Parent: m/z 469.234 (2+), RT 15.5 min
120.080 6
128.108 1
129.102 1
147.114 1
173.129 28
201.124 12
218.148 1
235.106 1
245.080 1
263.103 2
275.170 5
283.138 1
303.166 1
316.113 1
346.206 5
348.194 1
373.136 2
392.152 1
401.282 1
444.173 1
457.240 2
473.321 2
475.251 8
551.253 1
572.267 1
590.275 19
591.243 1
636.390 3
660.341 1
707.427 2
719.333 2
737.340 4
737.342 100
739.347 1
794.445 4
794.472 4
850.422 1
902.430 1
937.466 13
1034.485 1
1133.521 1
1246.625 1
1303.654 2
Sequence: SLFDEAGAK
Confidence: 99%
Theoretical neutral mass: 936.4553 Da; Backbone bonds with an ion: 8 of 8; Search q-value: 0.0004; Order not fixed by the main ion series: none
Marked peaks:
- 120.08: immonium F
- 129.10: y1-18
- 147.11: y1
- 173.13: a2
- 201.12: b2
- 218.15: y2
- 235.11: internal FD-28
- 263.10: internal FD
- 275.17: y3
- 316.11: internal DEA
- 346.21: y4
- 348.19: b3
- 373.14: internal DEAG
- 457.24: y5-18
- 475.25: y5
- 572.27: y6-18
- 590.28: y6
- 719.33: y7-18
- 737.34: y7
- 850.42: y8

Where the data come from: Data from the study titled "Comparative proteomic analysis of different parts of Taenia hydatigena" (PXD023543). Species sampled: Taenia hydatigena. Protein digestion was performed with trypsin. The experiment used TripleTOF 5600 as its mass spectrometer.